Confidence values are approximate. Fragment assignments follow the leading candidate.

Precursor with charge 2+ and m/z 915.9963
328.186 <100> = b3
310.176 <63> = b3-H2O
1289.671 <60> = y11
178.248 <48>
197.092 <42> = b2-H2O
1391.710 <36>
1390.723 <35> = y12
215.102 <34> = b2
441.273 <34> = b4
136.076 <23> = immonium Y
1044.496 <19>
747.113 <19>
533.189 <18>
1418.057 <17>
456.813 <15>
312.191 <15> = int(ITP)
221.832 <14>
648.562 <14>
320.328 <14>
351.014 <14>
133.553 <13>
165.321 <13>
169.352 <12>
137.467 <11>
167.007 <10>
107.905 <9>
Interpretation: (+26.02)-TSLITPIQDEIYNAVK (0.40)

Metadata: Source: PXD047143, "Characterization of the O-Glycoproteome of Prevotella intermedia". The analysed material came from Prevotella intermedia ATCC 25611 = DSM 20706. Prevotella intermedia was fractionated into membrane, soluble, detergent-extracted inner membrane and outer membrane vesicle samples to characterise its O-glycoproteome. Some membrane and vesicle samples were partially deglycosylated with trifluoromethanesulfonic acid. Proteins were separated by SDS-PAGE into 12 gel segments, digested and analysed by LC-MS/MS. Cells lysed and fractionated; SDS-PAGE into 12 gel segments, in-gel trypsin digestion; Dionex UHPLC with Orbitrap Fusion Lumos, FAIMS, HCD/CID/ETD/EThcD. Sample conditions: strain: ATCC 25611. enzyme=trypsin. For these measurements the instrument was Orbitrap Fusion Lumos.